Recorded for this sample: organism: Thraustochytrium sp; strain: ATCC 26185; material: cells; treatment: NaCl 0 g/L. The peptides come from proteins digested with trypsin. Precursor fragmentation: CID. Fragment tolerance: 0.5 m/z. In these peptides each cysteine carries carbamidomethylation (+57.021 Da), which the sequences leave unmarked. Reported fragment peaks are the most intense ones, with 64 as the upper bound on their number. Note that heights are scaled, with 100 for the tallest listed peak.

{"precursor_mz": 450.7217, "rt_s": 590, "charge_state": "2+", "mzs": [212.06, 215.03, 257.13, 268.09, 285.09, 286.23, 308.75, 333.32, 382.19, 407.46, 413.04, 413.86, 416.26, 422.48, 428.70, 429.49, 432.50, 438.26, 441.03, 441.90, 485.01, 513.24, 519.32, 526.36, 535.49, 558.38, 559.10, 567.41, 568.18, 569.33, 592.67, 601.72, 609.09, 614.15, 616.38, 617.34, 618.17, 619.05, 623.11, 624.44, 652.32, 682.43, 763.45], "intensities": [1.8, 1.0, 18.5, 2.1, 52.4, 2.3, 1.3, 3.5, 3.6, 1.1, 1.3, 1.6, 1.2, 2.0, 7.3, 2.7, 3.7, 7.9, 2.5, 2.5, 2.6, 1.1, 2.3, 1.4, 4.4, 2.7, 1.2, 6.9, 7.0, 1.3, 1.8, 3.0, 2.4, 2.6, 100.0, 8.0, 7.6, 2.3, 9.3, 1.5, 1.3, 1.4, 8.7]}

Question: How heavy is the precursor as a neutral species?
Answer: Subtract 1.00728 from the m/z and multiply the result by 2: 899.429 Da.

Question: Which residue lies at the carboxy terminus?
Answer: Arginine [R].

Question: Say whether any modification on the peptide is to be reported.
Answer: No modification to report.

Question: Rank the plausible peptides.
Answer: HFPGESAR
Estimated confidence: 0.95
Alternative assignments: -

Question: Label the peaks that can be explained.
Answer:
616.38	y6
285.09	b2
257.13	a2
763.45	y7
617.34	y6 isotope
568.18	b5
333.32	y3
519.32	y5
569.33	b5 isotope

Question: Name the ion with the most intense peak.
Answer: m/z 616.38 is labelled y6, which refers to the last 6 residues (PGESAR), charge 1+.

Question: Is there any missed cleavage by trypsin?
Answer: No missed sites.

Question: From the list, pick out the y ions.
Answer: y3, y5, y6 and y7.

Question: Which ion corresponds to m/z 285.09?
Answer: The peak at m/z 285.09 belongs to b2, i.e. the first 2 residues (HF), charge 1+.